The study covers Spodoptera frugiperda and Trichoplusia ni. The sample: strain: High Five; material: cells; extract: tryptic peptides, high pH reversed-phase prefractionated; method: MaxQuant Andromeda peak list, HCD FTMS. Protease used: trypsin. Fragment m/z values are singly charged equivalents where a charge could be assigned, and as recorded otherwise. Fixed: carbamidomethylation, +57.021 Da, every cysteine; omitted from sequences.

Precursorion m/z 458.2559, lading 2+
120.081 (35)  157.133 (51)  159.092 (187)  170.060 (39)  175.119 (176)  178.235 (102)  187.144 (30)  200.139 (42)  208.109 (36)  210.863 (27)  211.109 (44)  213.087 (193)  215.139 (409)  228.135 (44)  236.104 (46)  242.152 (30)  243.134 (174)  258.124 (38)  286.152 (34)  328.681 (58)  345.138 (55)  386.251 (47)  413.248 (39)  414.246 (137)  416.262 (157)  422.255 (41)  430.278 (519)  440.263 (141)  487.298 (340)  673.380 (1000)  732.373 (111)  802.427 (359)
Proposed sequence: LEWAIQR
Confidence: very strong, 98%
Formula: C42H66N12O11
Bonds covered: 5 of 6
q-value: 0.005
Taxon: Trichoplusia ni
Neutral mass: 914.497 Da
Order not fixed by the main ion series: I5-Q6
Peak annotations: 159.09 = imm. W, 175.12 = y1+, 215.14 = a2+, 242.15 = internal IQ, 243.13 = b2+, 258.12 = internal WA, 286.15 = y2-NH3+, 328.68 = y5-NH3++, 416.26 = y3+, 487.30 = y4+, 673.38 = y5+, 802.43 = y6+